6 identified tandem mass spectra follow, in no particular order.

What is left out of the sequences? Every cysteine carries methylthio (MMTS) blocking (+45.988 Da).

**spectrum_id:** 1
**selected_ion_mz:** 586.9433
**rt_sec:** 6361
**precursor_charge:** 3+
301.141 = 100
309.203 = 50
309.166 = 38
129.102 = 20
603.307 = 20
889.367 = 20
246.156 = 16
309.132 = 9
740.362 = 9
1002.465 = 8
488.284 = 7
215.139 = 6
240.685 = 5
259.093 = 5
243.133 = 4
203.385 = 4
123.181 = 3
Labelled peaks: 246.156 is y2; 488.284 is y4; 603.307 is y5; 740.362 is y6; 889.367 is y7; 1002.465 is y8
Best hit: KQELEEICHDLEAR [high]
Matched intensity: 25% | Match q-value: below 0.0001 | Protein: Myosin-9 (MYH9, P35579) | Organism: Homo sapiens | Residues whose order the peaks leave open: K1-E6, L11-E12, A13-R14

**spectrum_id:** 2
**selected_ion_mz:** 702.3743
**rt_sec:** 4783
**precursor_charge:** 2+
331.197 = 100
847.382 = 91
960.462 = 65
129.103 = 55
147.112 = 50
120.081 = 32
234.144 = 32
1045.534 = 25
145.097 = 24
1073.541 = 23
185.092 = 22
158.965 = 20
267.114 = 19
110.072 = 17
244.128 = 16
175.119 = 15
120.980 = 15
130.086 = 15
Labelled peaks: 147.112 is y1; 234.144 is y2; 331.197 is y3; 847.382 is b7; 960.462 is b8; 1073.541 is b9; 129.103 is y1-H2O; 130.086 is y1-NH3; 185.092 is internal PS
Best hit: RVCEEIAIIPSK [high]
Matched intensity: 71% | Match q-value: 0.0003 | Protein: Small ribosomal subunit protein eS17 (RPS17, P08708) | Organism: Homo sapiens | Residues whose order the peaks leave open: R1-A7

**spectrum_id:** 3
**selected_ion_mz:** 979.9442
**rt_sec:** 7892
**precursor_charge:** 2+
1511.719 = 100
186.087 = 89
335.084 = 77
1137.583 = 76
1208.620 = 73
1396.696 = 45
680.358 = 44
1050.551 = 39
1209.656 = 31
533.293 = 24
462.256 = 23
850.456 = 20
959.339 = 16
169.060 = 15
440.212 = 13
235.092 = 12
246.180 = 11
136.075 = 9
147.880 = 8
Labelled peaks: 246.180 is y2; 462.256 is y4; 533.293 is y5; 680.358 is y6; 850.456 is y8; 1050.551 is y10; 1137.583 is y11; 1208.620 is y12; 1396.696 is y14; 1511.719 is y15; 186.087 is b2; 335.084 is b3; 169.060 is b2-NH3
Best hit: ANCIDSTASAEAVFASEVK [very high]
Matched intensity: 88% | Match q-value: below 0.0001 | Protein: rRNA 2'-O-methyltransferase fibrillarin (FBL, P22087) | Organism: Homo sapiens | Residues whose order the peaks leave open: A1-N2, S6-T7, A10-E11, A12-V13, S16-E17, V18-K19

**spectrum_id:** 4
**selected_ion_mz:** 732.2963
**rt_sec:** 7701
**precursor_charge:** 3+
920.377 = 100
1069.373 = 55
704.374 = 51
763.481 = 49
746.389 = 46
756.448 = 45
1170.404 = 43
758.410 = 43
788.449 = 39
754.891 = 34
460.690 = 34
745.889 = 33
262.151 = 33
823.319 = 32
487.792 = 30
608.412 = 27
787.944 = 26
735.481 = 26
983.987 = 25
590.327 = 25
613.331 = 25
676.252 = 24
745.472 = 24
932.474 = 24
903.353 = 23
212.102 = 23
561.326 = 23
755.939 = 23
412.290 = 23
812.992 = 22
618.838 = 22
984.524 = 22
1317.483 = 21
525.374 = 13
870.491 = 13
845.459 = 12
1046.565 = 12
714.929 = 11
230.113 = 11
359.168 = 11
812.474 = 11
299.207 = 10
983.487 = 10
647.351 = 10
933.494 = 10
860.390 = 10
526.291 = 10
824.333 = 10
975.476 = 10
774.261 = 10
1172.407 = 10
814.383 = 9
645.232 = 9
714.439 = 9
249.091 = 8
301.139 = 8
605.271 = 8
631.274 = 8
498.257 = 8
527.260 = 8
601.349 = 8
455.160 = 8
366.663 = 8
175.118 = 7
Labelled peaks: 527.260 is y4; 676.252 is y5; 823.319 is y6; 920.377 is y7; 460.690 is y7^2; 1069.373 is y8; 1170.404 is y9; 1317.483 is y10; 249.091 is b2; 903.353 is y7-NH3; 631.274 is b6-H2O; 860.390 is b8-H2O
Best hit: M(ox)TGTLETQFTCPFCNHEK [high]
Matched intensity: 26% | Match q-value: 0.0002 | Protein: Transcription elongation factor 1 homolog (ELOF1, P60002) | Organism: Homo sapiens | Residues whose order the peaks leave open: M1-T2, G3-Q8, N15-K18

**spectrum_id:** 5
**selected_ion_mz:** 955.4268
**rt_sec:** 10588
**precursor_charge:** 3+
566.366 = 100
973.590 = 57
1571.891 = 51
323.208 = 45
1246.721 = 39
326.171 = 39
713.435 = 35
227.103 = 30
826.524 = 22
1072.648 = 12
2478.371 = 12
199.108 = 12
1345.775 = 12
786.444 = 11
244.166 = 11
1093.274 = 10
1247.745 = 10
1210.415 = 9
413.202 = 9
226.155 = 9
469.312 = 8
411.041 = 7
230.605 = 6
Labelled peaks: 244.166 is y2; 469.312 is y4; 566.366 is y5; 713.435 is y6; 826.524 is y7; 973.590 is y8; 1072.648 is y9; 226.155 is y2-H2O; 323.208 is internal PPK
Best hit: CCVECPPCPAPPVAGPSVFLFPPKPK [high]
Matched intensity: 54% | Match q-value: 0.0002 | Protein: Immunoglobulin heavy constant gamma 2 (IGHG2, P01859) | Organism: Homo sapiens | Residues whose order the peaks leave open: C1-S17, P23-K24, P25-K26

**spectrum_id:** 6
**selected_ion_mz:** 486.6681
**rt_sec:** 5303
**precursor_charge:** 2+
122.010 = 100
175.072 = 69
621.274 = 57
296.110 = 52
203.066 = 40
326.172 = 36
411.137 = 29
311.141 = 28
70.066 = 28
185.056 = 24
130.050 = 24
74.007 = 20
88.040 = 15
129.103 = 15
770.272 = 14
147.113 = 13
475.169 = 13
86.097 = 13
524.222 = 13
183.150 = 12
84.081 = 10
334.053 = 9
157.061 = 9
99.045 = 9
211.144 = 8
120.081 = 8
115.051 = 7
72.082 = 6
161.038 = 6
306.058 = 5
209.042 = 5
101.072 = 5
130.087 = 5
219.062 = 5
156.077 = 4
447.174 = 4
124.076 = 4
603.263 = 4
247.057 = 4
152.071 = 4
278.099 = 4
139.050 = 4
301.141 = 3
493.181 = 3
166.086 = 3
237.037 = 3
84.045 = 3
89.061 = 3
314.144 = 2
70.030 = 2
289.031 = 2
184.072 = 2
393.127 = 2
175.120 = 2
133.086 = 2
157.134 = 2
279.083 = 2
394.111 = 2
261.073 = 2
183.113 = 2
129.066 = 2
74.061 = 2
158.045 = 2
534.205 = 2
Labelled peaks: 147.113 is y1; 296.110 is y2; 411.137 is y3; 524.222 is y4; 621.274 is y5; 311.141 is y5^2; 770.272 is y6; 203.066 is b2; 129.103 is y1-H2O; 130.087 is y1-NH3; 278.099 is y2-H2O; 279.083 is y2-NH3; 393.127 is y3-H2O; 394.111 is y3-NH3; 603.263 is y5-H2O; 185.056 is b2-H2O; 334.053 is b3-H2O; 88.040 is a1; 175.072 is a2; 183.150 is internal PL-CO; 209.042 is internal SC-CO; 211.144 is internal PL; 219.062 is internal CP-CO; 237.037 is internal SC; 247.057 is internal CP; 326.172 is internal PLD; 447.174 is internal SCPL; 475.169 is internal CPLD; 70.066 is Imm-P; 84.081 is Imm-K-NH3; 86.097 is Imm-L/I
Best hit: DSCPLDCK [very high]
Matched intensity: 68% | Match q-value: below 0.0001 | Protein: Serine/arginine-rich splicing factor 3 (SRSF3, P84103) | Organism: Homo sapiens | Residues whose order the peaks leave open: D1-S2

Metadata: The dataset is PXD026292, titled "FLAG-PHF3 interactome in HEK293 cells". Species of origin: Homo sapiens. The digestion used trypsin. For these measurements the instrument was Q Exactive and fragmentation was done by HCD.